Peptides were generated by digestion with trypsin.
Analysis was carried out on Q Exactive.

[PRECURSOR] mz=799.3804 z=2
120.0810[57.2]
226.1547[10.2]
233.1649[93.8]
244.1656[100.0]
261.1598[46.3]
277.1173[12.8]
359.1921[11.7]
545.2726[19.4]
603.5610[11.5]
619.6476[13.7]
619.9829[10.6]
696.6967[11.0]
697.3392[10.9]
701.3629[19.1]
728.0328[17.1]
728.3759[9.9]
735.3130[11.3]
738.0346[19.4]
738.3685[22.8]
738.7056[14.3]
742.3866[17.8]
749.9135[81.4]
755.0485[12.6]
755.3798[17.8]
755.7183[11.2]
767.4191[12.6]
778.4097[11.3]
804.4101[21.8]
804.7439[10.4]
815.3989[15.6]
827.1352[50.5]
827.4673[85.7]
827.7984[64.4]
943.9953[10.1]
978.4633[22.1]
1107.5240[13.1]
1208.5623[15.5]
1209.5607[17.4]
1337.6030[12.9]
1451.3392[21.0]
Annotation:
244.1656: y2
359.1921: y3
545.2726: y4
701.3629: y6
815.3989: y7
978.4633: y8
1208.5623: y10
1337.6030: y11
261.1598: b2
226.1547: y2-H2O
233.1649: a2
277.1173: int. FE
120.0810: imm. F
1209.5607: y10 13C
Best match: LFETEYNGVWDPK (confidence 99%)
Modified residues: none
Formula: C75H104N16O23
Matched intensity: 43%
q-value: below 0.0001
Precursor neutral mass: 1596.746 Da
Stretches of unproven order: L1-F2, T4-E5, G8-V9, P12-K13